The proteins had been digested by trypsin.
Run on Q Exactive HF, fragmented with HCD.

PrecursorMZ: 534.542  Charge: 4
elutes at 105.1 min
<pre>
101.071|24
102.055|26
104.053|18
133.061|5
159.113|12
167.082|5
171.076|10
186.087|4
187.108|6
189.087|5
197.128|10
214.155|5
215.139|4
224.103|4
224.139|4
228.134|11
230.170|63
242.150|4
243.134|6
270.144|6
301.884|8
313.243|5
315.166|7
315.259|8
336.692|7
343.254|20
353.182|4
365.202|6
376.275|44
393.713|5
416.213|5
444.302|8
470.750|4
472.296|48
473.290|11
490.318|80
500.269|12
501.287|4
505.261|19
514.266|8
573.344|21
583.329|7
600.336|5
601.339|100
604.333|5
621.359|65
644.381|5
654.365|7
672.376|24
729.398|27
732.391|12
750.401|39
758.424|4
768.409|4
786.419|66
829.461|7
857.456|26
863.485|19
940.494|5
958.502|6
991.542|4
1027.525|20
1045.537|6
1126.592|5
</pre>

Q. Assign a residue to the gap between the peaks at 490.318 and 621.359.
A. For a gap of 131.041, the match is methionine (M), with residue mass 131.040.

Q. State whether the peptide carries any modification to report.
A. Yes, it is modified: a TMT 6/10/11-plex tag on the N-terminus and a TMT 6/10/11-plex tag on K16.

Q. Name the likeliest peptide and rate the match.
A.
  [TMT6plex]-LEEAGGATSVQIEMNK[TMT6plex] - 99%

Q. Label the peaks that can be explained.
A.
101.071	immonium Q
102.055	immonium E
104.053	immonium M
159.113	int(SV-CO)
171.076	int(TS-H2O)
186.087	int(AGG)
187.108	int(SV)
189.087	int(TS)
214.155	int(QI-CO)
215.139	int(IE-CO)
228.134	int(VQ)
230.170	tag ion
242.150	int(QI)
243.134	int(IE)
315.166	int(SVQ)
315.259	a1
343.254	b1
376.275	y1
416.213	int(TSVQ)
444.302	a2
472.296	b2
473.290	y2-NH3
490.318	y2
573.344	a3
583.329	b3-H2O
601.339	b3
604.333	y3-NH3
621.359	y3
644.381	a4
654.365	b4-H2O
672.376	b4
729.398	b5
732.391	y12^2
750.401	y4
758.424	a6
768.409	b6-H2O
786.419	b6
829.461	a7
857.456	b7
863.485	y5
940.494	b8-H2O
958.502	b8
991.542	y6
1027.525	b9-H2O
1045.537	b9
1126.592	b10-H2O

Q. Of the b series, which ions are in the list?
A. b1, b2, b3, b4, b5, b6, b7, b8 and b9.

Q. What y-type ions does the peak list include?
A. y1, y2, y3, y4, y5, y6 and y12.